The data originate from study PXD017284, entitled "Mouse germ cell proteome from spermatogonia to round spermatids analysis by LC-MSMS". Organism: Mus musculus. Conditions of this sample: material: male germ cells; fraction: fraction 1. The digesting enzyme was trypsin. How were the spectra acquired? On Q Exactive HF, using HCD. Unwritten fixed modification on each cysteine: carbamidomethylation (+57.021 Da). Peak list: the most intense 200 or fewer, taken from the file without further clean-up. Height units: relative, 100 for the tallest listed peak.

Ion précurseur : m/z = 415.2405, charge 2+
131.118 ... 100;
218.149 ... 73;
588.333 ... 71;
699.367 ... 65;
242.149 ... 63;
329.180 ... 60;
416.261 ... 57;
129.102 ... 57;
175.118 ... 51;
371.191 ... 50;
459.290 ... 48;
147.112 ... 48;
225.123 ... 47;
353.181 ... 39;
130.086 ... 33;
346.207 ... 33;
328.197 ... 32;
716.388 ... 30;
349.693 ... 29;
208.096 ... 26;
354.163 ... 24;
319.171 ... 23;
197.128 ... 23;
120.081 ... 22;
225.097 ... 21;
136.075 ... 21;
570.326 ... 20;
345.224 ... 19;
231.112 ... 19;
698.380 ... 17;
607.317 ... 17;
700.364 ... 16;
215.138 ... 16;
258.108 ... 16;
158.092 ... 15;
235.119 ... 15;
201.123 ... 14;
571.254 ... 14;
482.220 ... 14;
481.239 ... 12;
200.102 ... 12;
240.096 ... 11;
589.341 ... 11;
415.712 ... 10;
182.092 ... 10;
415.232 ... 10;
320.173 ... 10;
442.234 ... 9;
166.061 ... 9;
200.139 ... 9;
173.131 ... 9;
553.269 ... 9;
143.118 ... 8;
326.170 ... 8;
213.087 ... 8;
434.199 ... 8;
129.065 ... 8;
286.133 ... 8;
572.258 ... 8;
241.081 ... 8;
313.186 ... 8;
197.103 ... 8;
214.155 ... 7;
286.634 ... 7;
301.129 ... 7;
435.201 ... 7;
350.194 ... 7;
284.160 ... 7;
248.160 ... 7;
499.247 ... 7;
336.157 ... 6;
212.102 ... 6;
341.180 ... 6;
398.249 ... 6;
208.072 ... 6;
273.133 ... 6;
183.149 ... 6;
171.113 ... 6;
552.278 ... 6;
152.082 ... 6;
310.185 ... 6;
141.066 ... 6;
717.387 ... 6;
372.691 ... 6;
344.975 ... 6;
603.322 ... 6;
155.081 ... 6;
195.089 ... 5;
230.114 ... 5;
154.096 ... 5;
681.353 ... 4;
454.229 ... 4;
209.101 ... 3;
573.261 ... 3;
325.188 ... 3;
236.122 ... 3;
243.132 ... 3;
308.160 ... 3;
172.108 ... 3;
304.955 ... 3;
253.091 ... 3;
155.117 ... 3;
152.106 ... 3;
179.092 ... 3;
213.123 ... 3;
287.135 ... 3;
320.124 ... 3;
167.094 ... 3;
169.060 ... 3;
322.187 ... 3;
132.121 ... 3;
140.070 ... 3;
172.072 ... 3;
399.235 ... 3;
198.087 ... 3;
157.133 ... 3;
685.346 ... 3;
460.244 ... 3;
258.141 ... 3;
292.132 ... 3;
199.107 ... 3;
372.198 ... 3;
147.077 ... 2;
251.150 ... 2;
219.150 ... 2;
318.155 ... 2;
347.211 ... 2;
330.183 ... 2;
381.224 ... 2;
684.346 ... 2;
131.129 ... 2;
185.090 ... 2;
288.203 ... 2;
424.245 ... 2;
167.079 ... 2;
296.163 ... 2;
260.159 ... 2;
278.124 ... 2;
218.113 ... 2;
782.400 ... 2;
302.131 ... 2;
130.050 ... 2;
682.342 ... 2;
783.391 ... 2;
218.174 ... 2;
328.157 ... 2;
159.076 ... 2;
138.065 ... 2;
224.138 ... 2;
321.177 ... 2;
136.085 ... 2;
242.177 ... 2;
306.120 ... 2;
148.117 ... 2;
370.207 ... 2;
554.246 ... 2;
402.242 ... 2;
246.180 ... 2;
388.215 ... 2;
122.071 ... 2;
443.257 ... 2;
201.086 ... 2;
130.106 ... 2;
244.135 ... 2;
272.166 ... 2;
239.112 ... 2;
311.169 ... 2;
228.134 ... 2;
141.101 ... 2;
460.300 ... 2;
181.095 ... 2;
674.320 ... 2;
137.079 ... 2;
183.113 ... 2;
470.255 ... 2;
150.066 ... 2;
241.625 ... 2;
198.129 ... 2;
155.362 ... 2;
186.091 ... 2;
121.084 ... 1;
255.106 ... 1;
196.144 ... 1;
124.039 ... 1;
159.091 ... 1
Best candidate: LQELQAK (prob. 50%); else LQEIQAK (prob. 50%)
Mass alone cannot separate the I and L versions.
Neutral mass: 828.466 Da
Assignments (top candidate): [(147.112, "y1"), (218.149, "y2"), (346.207, "y3"), (459.290, "y4"), (588.333, "y5"), (716.388, "y6"), (242.149, "b2"), (371.191, "b3"), (129.102, "y1-H2O"), (130.086, "y1-NH3"), (200.139, "y2-H2O"), (201.123, "y2-NH3"), (328.197, "y3-H2O"), (329.180, "y3-NH3"), (570.326, "y5-H2O"), (698.380, "y6-H2O"), (699.367, "y6-NH3"), (349.693, "y6-H2O++"), (224.138, "b2-H2O"), (225.123, "b2-NH3"), (353.181, "b3-H2O"), (354.163, "b3-NH3"), (214.155, "a2"), (172.108, "int(QA-CO)"), (200.102, "int(QA)"), (215.138, "int(EL-CO)"), (230.114, "int(QE-CO)"), (240.096, "int(QE-H2O)"), (243.132, "int(EL)"), (258.108, "int(QE)"), (313.186, "int(LQA)"), (499.247, "int(QELQ)"), (130.106, "y1-H2O isotope"), (148.117, "y1 isotope"), (219.150, "y2 isotope"), (330.183, "y3-NH3 isotope"), (347.211, "y3 isotope"), (350.194, "y6-H2O++ isotope"), (372.198, "b3 isotope"), (589.341, "y5 isotope"), (700.364, "y6-NH3 isotope"), (717.387, "y6 isotope")]